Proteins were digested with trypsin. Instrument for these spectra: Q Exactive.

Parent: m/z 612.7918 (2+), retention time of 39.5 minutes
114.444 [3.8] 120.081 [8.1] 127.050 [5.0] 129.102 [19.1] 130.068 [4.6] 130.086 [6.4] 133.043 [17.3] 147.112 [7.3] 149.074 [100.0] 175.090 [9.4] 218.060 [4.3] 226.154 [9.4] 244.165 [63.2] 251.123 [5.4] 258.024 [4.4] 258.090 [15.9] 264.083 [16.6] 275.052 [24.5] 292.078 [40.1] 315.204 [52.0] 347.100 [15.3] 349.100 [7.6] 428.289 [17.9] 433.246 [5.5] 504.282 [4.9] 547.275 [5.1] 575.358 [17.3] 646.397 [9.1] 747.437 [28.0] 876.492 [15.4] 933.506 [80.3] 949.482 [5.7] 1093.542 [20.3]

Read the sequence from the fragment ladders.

The precursor, m/z 612.7918 with charge state 2+, has neutral mass 1223.569 Da.

y ladder, starting at 19.018 for water plus a proton, read from the C-terminus:
y1 147.112: +128.094 = K
y2 244.165: +97.053 = P
y3 315.204: +71.039 = A
y4 428.289: +113.085 = L/I
y5 575.358: +147.069 = F
y6 646.397: +71.039 = A
y7 747.437: +101.040 = T
y8 876.492: +129.055 = E
y9 933.506: +57.014 = G
y10 1093.542: +160.036 = C(+57.02)
Interval from the last y ion to the full peptide (MH+): 131.03 = M

b series, read from the N-terminus, beginning at a proton (1.007):
b2 292.078: +291.071 = a gap that may be C(+57.02) + M (this step gives no order)
b3 349.100: +57.022 = G

It matches MC[Carbamidomethyl]GETAFIAPK, which is 1223.568 Da by calculation. Telling L from I takes more than these masses.

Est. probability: 99%
Fragment matches: 120.08: imm. F, 129.10: y1-18, 130.09: y1-17, 133.04: imm. C(cam), 147.11: y1, 218.06: internal C[Carbamidomethyl]G, 226.15: y2-18, 244.17: y2, 264.08: a2, 292.08: b2, 315.20: y3, 347.10: internal C[Carbamidomethyl]GE, 349.10: b3, 428.29: y4, 433.25: internal TAFI, 547.28: y10(2+), 575.36: y5, 646.40: y6, 747.44: y7, 876.49: y8, 933.51: y9, 1093.54: y10